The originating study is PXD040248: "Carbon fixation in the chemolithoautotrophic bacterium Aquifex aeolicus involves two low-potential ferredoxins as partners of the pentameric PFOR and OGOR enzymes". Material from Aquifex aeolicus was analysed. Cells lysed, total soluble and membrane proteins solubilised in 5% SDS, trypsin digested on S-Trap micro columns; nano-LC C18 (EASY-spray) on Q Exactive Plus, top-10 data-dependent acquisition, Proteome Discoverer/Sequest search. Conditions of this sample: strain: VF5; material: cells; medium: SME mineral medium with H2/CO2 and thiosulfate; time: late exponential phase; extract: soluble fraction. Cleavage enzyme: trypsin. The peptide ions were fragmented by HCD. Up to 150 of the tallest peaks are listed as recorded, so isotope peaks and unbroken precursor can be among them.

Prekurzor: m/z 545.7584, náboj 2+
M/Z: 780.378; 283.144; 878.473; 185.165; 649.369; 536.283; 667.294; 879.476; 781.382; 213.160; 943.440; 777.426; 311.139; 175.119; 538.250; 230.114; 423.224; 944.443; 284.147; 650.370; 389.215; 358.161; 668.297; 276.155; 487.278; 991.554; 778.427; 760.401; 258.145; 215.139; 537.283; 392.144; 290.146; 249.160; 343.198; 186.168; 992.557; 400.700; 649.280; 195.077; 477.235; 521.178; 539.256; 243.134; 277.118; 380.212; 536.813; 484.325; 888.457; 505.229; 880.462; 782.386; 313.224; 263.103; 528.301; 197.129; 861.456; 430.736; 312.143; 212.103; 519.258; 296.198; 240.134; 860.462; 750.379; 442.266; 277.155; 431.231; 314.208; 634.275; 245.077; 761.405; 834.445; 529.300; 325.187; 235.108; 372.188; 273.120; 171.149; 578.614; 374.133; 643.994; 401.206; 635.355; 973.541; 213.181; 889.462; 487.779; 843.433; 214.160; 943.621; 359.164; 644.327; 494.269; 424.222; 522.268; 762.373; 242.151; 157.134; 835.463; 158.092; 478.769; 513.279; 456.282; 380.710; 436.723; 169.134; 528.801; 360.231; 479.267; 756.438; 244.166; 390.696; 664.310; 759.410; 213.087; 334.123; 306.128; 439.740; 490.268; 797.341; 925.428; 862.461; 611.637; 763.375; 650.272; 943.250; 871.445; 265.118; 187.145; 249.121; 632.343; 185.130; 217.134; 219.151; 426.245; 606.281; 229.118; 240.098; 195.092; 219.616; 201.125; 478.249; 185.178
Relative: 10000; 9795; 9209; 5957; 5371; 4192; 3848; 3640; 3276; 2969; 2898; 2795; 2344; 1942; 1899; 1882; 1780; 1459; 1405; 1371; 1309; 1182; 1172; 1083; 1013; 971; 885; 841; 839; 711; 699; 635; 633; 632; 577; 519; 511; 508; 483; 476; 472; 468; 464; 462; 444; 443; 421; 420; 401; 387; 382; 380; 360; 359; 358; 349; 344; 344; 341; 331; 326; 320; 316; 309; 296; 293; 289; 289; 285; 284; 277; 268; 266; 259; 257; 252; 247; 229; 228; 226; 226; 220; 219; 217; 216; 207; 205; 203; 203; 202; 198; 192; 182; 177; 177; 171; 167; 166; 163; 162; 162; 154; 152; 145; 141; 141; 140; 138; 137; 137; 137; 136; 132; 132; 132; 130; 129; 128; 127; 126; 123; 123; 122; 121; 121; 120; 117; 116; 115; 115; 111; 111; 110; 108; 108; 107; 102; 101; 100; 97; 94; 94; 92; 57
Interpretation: FYIEDFEK [firm, 99%]
Chemical formula: C53H71N9O16
Share of listed intensity explained: 40%
Bond coverage: 6 of 7
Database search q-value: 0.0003
Source protein: ATP-dependent 6-phosphofructokinase (pfkA, O67605)
Annotated peaks: y2 +EK 276.155, y3 +F 423.224, y4 +D 538.250, y5 +E 667.294, y6 +I 780.378, y6 2+ 390.696, y7 +Y 943.440, b2 +FY 311.139, y2-H2O 258.145, y5-H2O 649.280, y6-H2O 762.373, y7-H2O 925.428, a2 283.144, int IED 358.161, int EDF-H2O 374.133, int EDF 392.144, int IEDF 505.229, a2 isotope 284.147, b2 isotope 312.143, int IED isotope 359.164, y4 isotope 539.256, y5 isotope 668.297, y6-H2O isotope 763.375, y6 isotope 781.382, y6 2nd isotope 782.386, y7 isotope 944.443
Likely co-fragmented peptide: VLTQLFVDR (2+), giving y1 175.119, b2 213.160, y2 290.146, b3 314.208, y3 389.215, b4 442.266, y4 536.283, y5 649.369, y6 777.426, y7 878.473, y8 991.554